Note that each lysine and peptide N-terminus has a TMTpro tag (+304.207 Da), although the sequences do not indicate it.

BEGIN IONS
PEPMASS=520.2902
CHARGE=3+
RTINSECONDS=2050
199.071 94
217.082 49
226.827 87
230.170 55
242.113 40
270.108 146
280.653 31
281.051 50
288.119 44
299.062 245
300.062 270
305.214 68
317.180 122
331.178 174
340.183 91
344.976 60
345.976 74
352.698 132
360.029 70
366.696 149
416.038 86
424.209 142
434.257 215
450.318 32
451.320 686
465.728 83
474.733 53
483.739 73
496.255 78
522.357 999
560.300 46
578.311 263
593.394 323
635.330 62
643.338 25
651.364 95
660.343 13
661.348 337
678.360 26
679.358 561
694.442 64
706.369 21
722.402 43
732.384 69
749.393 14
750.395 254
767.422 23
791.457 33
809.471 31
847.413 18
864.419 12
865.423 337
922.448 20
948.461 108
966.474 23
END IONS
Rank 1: ESGTADTAAK
Reliability: firm, 99%
Modifications: only the fixed ones
Elemental formula: C53[13C]14H113N13[15N]4O24
Matched intensity: 67%
Organism: Bdellovibrio bacteriovorus
Precursor neutral mass: 1557.849 Da
Ions assigned: {"y1": 451.320, "y2": 522.357, "y3": 593.394, "y4": 694.442, "y5": 809.471, "b1": 434.257, "b3": 578.311, "b4": 679.358, "b5": 750.395, "b6": 865.423, "b7": 966.474, "y5-H2O": 791.457, "b3-H2O": 560.300, "b4-H2O": 661.348, "b5-H2O": 732.384, "b6-H2O": 847.413, "b7-H2O": 948.461, "a4": 651.364, "a5": 722.402, "DT-H2O internal": 199.071, "DT internal": 217.082, "TAD-H2O internal": 270.108, "TAD internal": 288.119, "tag ion": 305.214}

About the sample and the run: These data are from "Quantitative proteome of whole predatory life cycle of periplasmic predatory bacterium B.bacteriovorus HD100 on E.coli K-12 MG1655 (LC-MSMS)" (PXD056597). Species: Bdellovibrio bacteriovorus HD100. The sample: strain: HD100 and K-12 MG1655; material: cell pellet; genotype: wild type; medium: Ca/HEPES buffer. Enzyme: trypsin. Acquisition was done on Orbitrap Fusion Lumos.